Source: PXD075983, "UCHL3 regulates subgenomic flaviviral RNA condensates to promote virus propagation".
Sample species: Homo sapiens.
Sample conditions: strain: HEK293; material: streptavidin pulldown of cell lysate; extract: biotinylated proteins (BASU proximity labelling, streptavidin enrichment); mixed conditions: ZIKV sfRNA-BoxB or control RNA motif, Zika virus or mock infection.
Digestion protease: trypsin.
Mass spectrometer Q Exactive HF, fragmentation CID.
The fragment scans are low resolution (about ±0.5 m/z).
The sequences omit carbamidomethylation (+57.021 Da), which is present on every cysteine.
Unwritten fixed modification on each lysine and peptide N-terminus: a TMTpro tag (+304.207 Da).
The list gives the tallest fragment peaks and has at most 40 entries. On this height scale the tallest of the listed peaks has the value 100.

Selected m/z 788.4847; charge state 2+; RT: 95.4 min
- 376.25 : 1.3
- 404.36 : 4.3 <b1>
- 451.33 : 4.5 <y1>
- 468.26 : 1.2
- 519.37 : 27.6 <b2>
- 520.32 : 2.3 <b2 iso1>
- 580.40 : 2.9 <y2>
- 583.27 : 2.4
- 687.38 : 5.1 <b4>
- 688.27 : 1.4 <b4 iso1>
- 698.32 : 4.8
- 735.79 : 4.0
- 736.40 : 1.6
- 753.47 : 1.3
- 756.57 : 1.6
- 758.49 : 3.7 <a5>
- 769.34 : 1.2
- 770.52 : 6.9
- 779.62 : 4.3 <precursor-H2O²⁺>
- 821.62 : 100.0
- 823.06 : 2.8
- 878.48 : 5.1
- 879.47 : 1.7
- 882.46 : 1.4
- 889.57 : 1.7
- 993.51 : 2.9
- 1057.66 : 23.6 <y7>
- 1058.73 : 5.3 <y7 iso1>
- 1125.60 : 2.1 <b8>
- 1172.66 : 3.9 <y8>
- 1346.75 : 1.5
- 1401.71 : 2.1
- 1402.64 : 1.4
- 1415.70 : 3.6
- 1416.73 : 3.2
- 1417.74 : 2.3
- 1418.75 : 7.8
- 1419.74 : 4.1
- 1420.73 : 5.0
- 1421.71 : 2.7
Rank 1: VDPAVPLEK
Confidence: 98%
Modified residues: only the fixed ones
Molecular formula: C60[13C]14H124N12[15N]4O20
Monoisotopic mass: 1574.9529 Da
Bonds covered: 5 of 8
Source protein: SH2 domain-containing adapter protein B (SHB, Q15464)
Location: 399-407
Organism: Homo sapiens
Neutral mass: 1574.955 Da
Residues whose order the peaks leave open: P3-A4, V5-L7